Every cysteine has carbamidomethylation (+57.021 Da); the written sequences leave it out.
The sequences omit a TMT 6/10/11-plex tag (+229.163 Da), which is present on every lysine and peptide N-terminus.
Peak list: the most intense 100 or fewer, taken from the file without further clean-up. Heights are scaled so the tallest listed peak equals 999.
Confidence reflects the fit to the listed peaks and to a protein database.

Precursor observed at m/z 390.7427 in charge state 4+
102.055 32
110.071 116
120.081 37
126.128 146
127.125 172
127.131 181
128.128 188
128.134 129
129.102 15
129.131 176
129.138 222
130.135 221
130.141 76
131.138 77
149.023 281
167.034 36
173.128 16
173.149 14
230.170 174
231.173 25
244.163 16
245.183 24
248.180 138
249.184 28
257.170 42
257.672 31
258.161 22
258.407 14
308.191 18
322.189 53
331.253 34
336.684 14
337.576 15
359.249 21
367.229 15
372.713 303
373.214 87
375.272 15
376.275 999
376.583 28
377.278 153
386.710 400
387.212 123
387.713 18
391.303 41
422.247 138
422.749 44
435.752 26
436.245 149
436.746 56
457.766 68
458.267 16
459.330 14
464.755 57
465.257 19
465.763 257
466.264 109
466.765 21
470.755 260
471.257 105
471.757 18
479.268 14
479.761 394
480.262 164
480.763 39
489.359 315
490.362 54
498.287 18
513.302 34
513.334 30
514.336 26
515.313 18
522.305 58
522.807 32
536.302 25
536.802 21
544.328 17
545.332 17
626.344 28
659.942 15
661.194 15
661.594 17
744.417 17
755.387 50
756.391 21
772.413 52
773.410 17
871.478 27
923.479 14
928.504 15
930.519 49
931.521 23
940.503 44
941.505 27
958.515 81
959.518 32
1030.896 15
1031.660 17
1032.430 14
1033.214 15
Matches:
- REQEVSILK (secure)
Modifications: only the fixed ones; Molecular formula: C63[13C]8H124N16[15N]2O20; Precursor mass error: -2.0 ppm; Matched intensity: 70%; Source protein: Myosin-9 (Myh9, Q8VDD5); Neutral mass: 1558.942 Da; Order not shown by the fragments: R1-E2
Peak annotations: 376.275: y(1), 489.359: y(2), 245.183: y(2)++, 515.313: b(2), 258.161: b(2)++, 322.189: b(3)++, 772.413: b(4), 386.710: b(4)++, 871.478: b(5), 436.245: b(5)++, 958.515: b(6), 479.761: b(6)++, 536.302: b(7)++, 359.249: y(1)-NH3, 498.287: b(2)-NH3, 626.344: b(3)-NH3, 755.387: b(4)-NH3, 940.503: b(6)-H2O, 470.755: b(6)-H2O++, 744.417: a(4), 930.519: a(6), 102.055: imm(E), 230.170: cleaved tag, 126.128: tag reporter, 127.125: tag reporter, 127.131: tag reporter, 128.128: tag reporter, 128.134: tag reporter, 129.131: tag reporter, 129.138: tag reporter, 130.135: tag reporter, 130.141: tag reporter, 131.138: tag reporter, 231.173: cleaved tag isotope, 377.278: y(1) isotope, 387.212: b(4)++ isotope, 387.713: b(4)++ 2nd isotope, 436.746: b(5)++ isotope, 471.257: b(6)-H2O++ isotope, 471.757: b(6)-H2O++ 2nd isotope, 480.262: b(6)++ isotope, 480.763: b(6)++ 2nd isotope, 490.362: y(2) isotope, 536.802: b(7)++ isotope, 756.391: b(4)-NH3 isotope, 773.410: b(4) isotope, 931.521: a(6) isotope, 941.505: b(6)-H2O isotope, 959.518: b(6) isotope

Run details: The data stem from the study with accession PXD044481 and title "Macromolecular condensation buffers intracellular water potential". In terms of species, the sample is from Mus musculus. Recorded for this sample: material: primary lung fibroblasts; tmt channels: control, hypoosmotic, hyperosmotic, low temperature, high temperature (duplicates) mixed in one run. Protein digestion was performed with trypsin. Run on Q Exactive, fragmented with HCD.